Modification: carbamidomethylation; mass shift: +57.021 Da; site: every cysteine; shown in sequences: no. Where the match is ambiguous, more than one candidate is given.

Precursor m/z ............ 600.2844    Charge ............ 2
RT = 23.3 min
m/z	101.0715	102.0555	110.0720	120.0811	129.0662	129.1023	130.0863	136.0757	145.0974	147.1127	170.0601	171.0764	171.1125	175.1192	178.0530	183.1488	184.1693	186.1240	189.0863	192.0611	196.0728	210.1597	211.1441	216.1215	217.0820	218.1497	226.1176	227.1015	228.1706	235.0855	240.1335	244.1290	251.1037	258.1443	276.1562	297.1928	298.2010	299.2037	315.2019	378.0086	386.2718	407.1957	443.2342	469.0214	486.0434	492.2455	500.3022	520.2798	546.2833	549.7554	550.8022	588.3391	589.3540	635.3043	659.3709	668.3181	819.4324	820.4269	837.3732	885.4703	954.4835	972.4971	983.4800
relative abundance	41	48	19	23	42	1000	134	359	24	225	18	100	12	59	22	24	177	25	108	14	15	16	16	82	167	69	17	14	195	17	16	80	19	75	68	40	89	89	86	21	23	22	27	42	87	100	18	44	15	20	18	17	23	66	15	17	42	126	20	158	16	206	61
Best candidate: TDYGKDLMEK
Confidence: secure
Next best: nothing close
Modifications: none; Precursor mass error: +0.2 ppm; Matched intensity: 54%; From protein: Apolipoprotein A-II (APOA2, P02652); Protein positions: 42-51; Protein's organism: Homo sapiens; Termini: one end was not made by the enzyme
Marked peaks: 102.0555 is imm. E | 129.1023 is y1-H2O | 130.0863 is y1-NH3 | 136.0757 is imm. Y | 147.1127 is y1 | 189.0863 is a2 | 217.0820 is b2 | 258.1443 is y2-H2O | 276.1562 is y2 | 407.1957 is y3 | 492.2455 is y8++ | 520.2798 is y4 | 549.7554 is y9++ | 635.3043 is y5 | 820.4269 is y7 | 983.4800 is y8

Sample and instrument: This one is from Homo sapiens. The sample: material: HDL from plasma; clinical group: hemodialysis, non-diabetic. Digestion protease: trypsin. The mass spectrometer used for acquisition was Q Exactive.